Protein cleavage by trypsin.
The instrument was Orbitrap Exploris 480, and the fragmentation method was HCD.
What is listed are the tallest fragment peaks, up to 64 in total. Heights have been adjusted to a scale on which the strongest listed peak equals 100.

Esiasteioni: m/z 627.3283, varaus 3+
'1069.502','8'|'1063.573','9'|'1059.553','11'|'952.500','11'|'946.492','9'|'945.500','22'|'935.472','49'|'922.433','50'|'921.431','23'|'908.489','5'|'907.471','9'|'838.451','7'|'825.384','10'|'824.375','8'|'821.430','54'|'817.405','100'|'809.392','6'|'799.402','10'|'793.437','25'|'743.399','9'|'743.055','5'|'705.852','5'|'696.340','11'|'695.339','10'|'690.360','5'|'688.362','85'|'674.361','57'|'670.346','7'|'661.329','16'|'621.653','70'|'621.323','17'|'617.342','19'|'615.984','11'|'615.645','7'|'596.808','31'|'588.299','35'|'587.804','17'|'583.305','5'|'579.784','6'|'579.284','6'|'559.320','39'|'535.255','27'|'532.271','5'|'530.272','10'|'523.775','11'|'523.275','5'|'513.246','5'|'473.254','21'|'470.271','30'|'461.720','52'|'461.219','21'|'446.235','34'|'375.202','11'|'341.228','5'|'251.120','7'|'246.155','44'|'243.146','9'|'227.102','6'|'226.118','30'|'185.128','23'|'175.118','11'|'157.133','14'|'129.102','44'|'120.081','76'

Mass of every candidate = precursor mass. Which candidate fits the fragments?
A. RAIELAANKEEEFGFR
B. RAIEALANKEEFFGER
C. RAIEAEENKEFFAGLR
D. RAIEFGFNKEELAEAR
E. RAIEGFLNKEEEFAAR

D, that is, RAIEFGFNKEELAEAR. Ion types: b and y; matched: 4 for A, 5 for B, 6 for C, 20 for D and 6 for E.

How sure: high
Peak labels: 120.081 Imm-F | 175.118 y1 | 243.146 int. NK | 246.155 y2 | 341.228 b3 | 375.202 y3 | 446.235 y4 | 470.271 b4 | 473.254 y8++ | 523.775 b9-NH3++ | 530.272 y9++ | 559.320 y5 | 587.804 b10-H2O++ | 588.299 b10-NH3++ | 596.808 b10++ | 617.342 b5 | 621.323 parent-H2O+++ | 621.653 parent-NH3+++ | 661.329 b11++ | 670.346 y6-H2O | 674.361 b6 | 688.362 y6 | 705.852 y12++ | 793.437 a7 | 799.402 y7-H2O | 809.392 b14-NH3++ | 817.405 y7 | 821.430 b7 | 907.471 a8 | 935.472 b8 | 945.500 y8 | 1063.573 b9
Likely interfering peptide: ALFPEYSSNPK, 2+, precursor 626.82. Ions: 185.128 b2 | 532.271 y5 | 695.339 y6 | 824.375 y7 | 921.431 y8